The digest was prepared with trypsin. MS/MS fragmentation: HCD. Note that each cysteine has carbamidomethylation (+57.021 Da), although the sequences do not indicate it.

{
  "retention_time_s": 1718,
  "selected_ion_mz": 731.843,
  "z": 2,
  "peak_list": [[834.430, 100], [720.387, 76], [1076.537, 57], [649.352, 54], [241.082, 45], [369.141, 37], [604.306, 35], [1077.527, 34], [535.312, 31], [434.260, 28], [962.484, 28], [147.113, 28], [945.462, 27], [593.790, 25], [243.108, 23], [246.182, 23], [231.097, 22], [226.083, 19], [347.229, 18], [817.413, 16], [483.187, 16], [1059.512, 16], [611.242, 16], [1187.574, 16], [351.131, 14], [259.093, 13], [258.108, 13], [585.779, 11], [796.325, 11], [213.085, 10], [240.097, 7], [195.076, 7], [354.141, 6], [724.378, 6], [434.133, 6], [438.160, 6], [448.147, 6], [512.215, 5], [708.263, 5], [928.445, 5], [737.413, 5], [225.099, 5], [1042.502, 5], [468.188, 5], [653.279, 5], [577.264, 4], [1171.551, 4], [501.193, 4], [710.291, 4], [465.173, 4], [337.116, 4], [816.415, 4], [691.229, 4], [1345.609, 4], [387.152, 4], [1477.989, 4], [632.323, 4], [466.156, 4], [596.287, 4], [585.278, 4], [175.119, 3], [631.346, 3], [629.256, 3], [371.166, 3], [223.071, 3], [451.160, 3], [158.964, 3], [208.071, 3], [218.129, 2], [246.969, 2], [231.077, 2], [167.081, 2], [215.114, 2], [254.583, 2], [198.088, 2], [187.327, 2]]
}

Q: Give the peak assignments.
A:
- y8, 834.430
- y7, 720.387
- y10, 1076.537
- y6, 649.352
- b2-H2O, 241.082
- b3-H2O, 369.141
- y5, 535.312
- y4, 434.260
- y9, 962.484
- y1, 147.113
- y9-NH3, 945.462
- y11-H2O 2+, 593.790
- QN internal, 243.108
- y2, 246.182
- a2, 231.097
- y3, 347.229
- y8-NH3, 817.413
- b4-H2O, 483.187
- y10-NH3, 1059.512
- b5-H2O, 611.242
- y11-NH3, 1187.574
- b2, 259.093
- EQ internal, 258.108
- b7-H2O, 796.325
- EQ-H2O internal, 240.097
- b4, 501.193
- y8-H2O, 816.415
- b3, 387.152
- y6-NH3, 632.323
- y6-H2O, 631.346
- b5, 629.256
- QNQ internal, 371.166
- QN-CO internal, 215.114

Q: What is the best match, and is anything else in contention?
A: EEQNQNANTSTVK
Certainty: 99%
Alternative assignments: -

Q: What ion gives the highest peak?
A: What appears at m/z 834.430 is y8, namely the last 8 residues (NANTSTVK), charge 1+.

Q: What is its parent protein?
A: Uncharacterized protein (B9G79_09075, A0A1Z3NDC5, Bdellovibrio bacteriovorus), residues 17 to 29.